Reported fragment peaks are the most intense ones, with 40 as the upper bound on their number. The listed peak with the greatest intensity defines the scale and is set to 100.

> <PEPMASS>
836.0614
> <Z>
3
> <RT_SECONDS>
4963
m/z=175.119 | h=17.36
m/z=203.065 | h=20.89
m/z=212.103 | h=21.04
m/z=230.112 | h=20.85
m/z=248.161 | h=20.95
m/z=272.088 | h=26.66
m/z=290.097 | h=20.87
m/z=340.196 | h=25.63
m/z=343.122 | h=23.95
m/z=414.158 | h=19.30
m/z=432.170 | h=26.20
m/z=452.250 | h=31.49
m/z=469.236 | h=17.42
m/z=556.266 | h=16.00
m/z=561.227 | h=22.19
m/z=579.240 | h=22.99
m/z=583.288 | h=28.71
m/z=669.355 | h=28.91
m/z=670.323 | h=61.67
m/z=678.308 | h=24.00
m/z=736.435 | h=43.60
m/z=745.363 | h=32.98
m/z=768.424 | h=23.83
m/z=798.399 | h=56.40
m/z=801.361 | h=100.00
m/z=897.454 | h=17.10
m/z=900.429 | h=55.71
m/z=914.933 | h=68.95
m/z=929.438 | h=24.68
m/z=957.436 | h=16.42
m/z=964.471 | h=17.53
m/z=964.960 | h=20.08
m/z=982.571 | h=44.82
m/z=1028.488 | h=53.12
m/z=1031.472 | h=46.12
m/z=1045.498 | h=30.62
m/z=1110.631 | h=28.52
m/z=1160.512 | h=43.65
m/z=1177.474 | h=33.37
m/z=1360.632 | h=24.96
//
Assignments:
248.161 y2
452.250 y4
583.288 y5
670.323 y6
801.361 y7
900.429 y8
1031.472 y9
1160.512 y10
1360.632 y12
914.933 y16^2
964.471 y17^2
203.065 b2
290.097 b3
432.170 b5
579.240 b6
678.308 b7
272.088 b3-H2O
343.122 b4-H2O
414.158 b5-H2O
561.227 b6-H2O
212.103 internal PN
230.112 internal SAA
340.196 internal PNK
469.236 internal PNKE
First choice: SDSAAFVPNKESLEMVMSMGFTK [0.99]
Mods: none | Molecular formula: C108H172N26O36S3 | Monoisotopic mass: 2505.1590 Da | Mass error: +1.4 ppm | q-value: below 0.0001 | Protein: Ubiquitin carboxyl-terminal hydrolase (100122689, A0A7M7QS81) | Protein positions: 669-691
Probable second peptide in the scan: IVENVNVIIATYSDDDGPMGEVR (3+, m/z 836.07): y1 175.119, b6 669.355, y7 745.363, b7 768.424, y11 1177.474

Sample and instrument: The origin of the sample is Nasonia vitripennis. For digestion, trypsin was used. MS used: Q Exactive HF.